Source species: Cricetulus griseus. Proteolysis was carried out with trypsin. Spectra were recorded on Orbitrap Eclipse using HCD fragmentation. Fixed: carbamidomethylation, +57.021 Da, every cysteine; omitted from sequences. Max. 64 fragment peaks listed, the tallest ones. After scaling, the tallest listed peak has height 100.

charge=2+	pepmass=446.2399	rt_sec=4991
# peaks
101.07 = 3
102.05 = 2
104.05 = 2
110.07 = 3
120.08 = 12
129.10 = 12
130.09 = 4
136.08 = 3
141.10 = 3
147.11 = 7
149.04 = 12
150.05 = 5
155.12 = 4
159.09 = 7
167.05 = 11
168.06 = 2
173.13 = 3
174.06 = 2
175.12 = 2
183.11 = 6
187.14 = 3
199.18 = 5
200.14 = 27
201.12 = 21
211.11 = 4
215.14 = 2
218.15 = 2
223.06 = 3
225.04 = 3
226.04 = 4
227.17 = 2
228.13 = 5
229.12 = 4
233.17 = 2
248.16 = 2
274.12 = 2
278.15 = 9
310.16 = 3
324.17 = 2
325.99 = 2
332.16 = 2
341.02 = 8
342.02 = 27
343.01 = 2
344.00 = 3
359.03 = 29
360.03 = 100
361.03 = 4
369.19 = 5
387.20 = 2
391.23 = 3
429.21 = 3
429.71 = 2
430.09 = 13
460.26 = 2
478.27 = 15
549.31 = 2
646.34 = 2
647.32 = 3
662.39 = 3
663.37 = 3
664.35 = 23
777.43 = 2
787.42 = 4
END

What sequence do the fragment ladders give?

From precursor m/z 446.2399 and charge 2+, the neutral mass comes to 890.465 Da.

y series, reading in from the C-terminus, initial value water plus a proton (19.018):
y1 147.11: +128.09 = K
y2 278.15: +131.04 = M
y3 391.23: +113.08 = L/I
y4 478.27: +87.04 = S
y5 664.35: +186.08 = W
y6 777.43: +113.08 = L/I
From the last y ion up to MH+: 114.04 = N

The matched peptide is NLWSIMK, calculated mass 890.468 Da. Note that the steps do not separate L from I.

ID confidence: 99%
Identified fragments: 200.14: a_2; 664.35: y_5; 478.27: y_4; 129.10: y_1-H2O; 278.15: y_2; 159.09: immonium W; 147.11: y_1; 228.13: b_2; 369.19: int LWS-H2O; 211.11: b_2-NH3; 130.09: y_1-NH3; 647.32: y_5-NH3; 391.23: y_3; 332.16: int SIM; 646.34: y_5-H2O; 777.43: y_6; 387.20: int LWS; 104.05: immonium M; 324.17: y_5-NH3 2+; 460.26: y_4-H2O